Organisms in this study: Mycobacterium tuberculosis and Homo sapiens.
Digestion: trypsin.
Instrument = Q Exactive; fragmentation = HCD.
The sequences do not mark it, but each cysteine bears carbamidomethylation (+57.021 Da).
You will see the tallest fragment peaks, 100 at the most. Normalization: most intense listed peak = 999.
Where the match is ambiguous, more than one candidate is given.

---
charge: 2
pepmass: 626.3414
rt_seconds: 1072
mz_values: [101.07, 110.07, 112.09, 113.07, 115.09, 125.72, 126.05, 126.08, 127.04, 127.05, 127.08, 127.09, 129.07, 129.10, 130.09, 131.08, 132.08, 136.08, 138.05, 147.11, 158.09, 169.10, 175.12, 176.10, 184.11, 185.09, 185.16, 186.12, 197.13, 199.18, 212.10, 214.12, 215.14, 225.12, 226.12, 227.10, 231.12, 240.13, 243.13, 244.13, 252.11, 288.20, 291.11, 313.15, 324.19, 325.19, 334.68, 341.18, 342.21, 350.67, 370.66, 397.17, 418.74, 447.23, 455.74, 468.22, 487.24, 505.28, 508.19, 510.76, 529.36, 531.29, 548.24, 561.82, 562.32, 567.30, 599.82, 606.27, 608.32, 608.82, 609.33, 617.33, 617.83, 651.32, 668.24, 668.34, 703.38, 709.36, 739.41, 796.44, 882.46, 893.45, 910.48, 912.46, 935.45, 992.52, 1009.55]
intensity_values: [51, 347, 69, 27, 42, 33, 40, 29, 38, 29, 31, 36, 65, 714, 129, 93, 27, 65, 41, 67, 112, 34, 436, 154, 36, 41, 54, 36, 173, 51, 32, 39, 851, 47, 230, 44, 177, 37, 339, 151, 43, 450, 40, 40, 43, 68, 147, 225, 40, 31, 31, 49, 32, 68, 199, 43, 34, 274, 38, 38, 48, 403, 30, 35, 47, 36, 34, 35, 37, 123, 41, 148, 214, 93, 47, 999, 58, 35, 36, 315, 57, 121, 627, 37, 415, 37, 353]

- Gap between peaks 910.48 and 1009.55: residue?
  A difference of 99.07 is observed; it matches valine (V), residue mass 99.07.

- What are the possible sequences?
  EIVNKHNELR (0.99)

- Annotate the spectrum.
  668.34: y5 | 215.14: a2 | 910.48: y7 | 288.20: y2 | 175.12: y1 | 531.29: y4 | 1009.55: y8 | 110.07: imm(H) | 243.13: b2 | 796.44: y6 | 505.28: y8++ | 617.83: prec-NH3++ | 455.74: y7++ | 617.33: prec-H2O++ | 334.68: y5++ | 893.45: y7-NH3 | 158.09: y1-NH3 | 651.32: y5-NH3 | 112.09: imm(R-NH3) | 447.23: y7-NH3++ | 703.38: b6-H2O | 225.12: b2-H2O | 252.11: HN internal | 324.19: b3-H2O | 342.21: VNK internal | 214.12: VN internal | 992.52: y8-NH3 | 186.12: VN-CO internal | 561.82: y9++

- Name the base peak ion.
  The peak at m/z 668.34 belongs to y5, i.e. the last 5 residues (HNELR), charge 1+.

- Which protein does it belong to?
  Cysteine-rich secretory protein 3 (CRISP3, P54108, Homo sapiens), residues 41 to 50; it is shared, with other genes numbering 1.

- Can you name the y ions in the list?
  y1, y2, y4, y5, y6, y7, y8 and y9.